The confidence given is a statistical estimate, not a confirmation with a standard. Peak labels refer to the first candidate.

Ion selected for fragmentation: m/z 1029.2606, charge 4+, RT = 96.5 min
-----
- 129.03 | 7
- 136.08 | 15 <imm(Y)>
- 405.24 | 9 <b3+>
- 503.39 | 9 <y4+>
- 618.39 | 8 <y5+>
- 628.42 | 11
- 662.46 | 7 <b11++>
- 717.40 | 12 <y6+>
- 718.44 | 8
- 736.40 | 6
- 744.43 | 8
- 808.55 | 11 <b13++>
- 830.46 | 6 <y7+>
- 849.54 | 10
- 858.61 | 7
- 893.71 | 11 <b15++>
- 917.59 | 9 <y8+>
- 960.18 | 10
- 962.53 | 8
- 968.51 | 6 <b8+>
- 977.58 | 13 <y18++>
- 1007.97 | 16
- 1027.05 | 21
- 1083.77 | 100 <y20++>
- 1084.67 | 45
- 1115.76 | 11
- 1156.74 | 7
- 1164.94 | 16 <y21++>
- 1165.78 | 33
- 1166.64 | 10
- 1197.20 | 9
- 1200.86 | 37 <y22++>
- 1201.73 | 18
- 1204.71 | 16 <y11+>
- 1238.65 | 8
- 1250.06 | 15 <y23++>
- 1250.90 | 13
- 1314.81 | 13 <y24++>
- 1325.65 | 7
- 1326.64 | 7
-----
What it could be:
- KLYPSESYLQNYEVAYPDCSPVHLISEASLVDLNTR, probability 0.90
Mods: none
Calculated mass: 4113.0041 Da
Mass error: +2.2 ppm
Matched intensity: 53%
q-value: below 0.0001
Protein match: Mitochondrial amidoxime reducing component 2 (Mtarc2, Q922Q1)
Taxon: Mus musculus
Order not shown by the fragments: K1-Y3, P4-Y8, L9-N11, P17-D18, C19-I25, S26-A28, L33-R36

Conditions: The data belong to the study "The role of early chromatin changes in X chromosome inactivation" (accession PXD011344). Sample origin: Mus musculus. Sample conditions: strain: TX1072 female embryonic stem cell line or derived clone; material: embryonic stem cell nuclear extract; extract: anti-FLAG immunoprecipitation, on-bead digest. Enzyme: trypsin. Instrument: Orbitrap Fusion, HCD. Fragment masses are of low resolution, good to about 0.5 m/z.